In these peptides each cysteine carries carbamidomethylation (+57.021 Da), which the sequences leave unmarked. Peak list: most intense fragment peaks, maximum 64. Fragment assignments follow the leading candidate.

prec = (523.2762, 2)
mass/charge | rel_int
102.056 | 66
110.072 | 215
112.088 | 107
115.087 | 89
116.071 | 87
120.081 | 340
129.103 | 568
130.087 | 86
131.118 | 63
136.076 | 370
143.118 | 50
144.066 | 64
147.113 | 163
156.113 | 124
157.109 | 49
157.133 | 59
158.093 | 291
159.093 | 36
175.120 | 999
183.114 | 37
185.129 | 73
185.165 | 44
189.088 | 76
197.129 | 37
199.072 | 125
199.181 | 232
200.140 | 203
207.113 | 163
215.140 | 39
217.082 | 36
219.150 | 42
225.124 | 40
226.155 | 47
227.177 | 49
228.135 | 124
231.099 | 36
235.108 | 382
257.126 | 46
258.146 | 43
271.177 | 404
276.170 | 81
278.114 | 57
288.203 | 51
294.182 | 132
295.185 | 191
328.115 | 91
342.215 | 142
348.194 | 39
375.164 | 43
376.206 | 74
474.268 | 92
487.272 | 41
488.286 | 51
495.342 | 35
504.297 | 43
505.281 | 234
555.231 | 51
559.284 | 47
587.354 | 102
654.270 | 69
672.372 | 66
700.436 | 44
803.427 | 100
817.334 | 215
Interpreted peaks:
- imm(E), 102.056
- y1-H2O, 129.103
- y1-NH3, 130.087
- y1, 147.113
- a2, 189.088
- b2-H2O, 199.072
- y2-H2O, 200.140
- b2, 217.082
- y3-H2O, 271.177
- y6++, 294.182
- b3-H2O, 328.115
- y5, 474.268
- y6, 587.354
- y7, 700.436
Best candidate: DTEILANAAK [90%]
Modified residues: none
Backbone bonds with an ion: 5 of 9
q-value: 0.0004
Source protein: Probable Xaa-Pro aminopeptidase P (ampp, Q7RYL6)
Species: Neurospora crassa

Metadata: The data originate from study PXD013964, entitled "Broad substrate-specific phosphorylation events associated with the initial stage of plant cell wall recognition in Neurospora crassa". Sample species: Neurospora crassa. Sample details: strain: FGSC 2489; genotype: wild type; medium: Vogel's salts, pre-grown on 2% sucrose; treatment: cellobiose; dose: 0.5%; time: 2 minute. Digest: trypsin. Run on Q Exactive.